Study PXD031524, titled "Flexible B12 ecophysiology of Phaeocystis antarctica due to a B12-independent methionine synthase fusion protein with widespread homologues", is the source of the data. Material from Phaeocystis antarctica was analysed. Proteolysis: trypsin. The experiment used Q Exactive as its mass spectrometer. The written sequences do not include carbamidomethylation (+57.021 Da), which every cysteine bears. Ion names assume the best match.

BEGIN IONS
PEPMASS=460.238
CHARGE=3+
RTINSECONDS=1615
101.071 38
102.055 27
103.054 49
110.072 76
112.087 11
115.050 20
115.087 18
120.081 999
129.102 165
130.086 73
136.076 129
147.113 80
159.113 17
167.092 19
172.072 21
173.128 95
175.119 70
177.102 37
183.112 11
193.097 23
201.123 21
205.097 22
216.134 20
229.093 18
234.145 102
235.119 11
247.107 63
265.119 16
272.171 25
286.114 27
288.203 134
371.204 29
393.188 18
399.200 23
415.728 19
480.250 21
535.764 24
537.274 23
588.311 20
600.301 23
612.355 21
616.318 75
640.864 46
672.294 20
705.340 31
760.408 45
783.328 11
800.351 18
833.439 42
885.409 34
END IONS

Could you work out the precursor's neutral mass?
(m/z − 1.00728) × 3 = 1377.692 Da.

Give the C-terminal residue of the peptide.
That is lysine (K).

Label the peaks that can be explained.
102.055 → imm. E
115.050 → int. GG
120.081 → imm. F
129.102 → y1-H2O
130.086 → y1-NH3
147.113 → y1
172.072 → int. GN
173.128 → int. IS-CO
177.102 → a2
183.112 → int. IS-H2O
201.123 → int. IS
205.097 → b2
216.134 → y2-H2O
229.093 → int. GGN
234.145 → y2
286.114 → int. GGGN
616.318 → y12^2
705.340 → y6
833.439 → y7

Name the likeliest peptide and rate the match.
1. FGGGNIKDENISK, probability 0.99

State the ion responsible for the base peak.
m/z 120.081 is identified as imm. F, representing the immonium ion of phenylalanine.

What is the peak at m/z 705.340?
It is y6 at m/z 705.340: the last 6 residues (DENISK), charge 1+.

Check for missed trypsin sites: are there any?
Yes, 1: after K7.